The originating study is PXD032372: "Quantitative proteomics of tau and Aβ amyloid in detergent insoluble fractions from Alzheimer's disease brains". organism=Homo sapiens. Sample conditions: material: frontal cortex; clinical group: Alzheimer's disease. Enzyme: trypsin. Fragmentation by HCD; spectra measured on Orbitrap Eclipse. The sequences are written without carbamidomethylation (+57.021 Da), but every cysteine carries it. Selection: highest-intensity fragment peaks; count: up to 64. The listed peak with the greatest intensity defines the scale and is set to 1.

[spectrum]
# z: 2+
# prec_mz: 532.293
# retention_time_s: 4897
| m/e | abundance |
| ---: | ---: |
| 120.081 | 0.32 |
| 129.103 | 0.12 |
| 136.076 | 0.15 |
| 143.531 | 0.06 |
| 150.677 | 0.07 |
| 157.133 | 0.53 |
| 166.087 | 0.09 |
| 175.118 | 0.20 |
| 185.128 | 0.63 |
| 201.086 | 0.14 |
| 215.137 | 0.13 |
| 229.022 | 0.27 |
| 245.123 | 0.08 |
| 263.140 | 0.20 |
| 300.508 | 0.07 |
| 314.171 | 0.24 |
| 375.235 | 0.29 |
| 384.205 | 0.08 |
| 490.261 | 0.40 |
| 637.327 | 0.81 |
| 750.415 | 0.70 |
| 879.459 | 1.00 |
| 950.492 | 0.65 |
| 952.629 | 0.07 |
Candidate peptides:
1) LAELFDLSR (prob. 0.99)
Mods: none
Molecular formula: C48H78N12O15
Monoisotopic mass: 1062.5710 Da
Bonds covered: 7 of 8
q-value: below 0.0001
Protein: Kelch-like protein 22 (KLHL22, Q53GT1)
Location: 158-166
Taxon: Homo sapiens
Residues the ladder does not order: L7-S8
Identified fragments:
ion	m/z
y1	175.118
y3	375.235
y4	490.261
y5	637.327
y6	750.415
y7	879.459
y8	950.492
b2	185.128
b3	314.171
y2-NH3	245.123
a2	157.133
internal-AE	201.086
imm(F)	120.081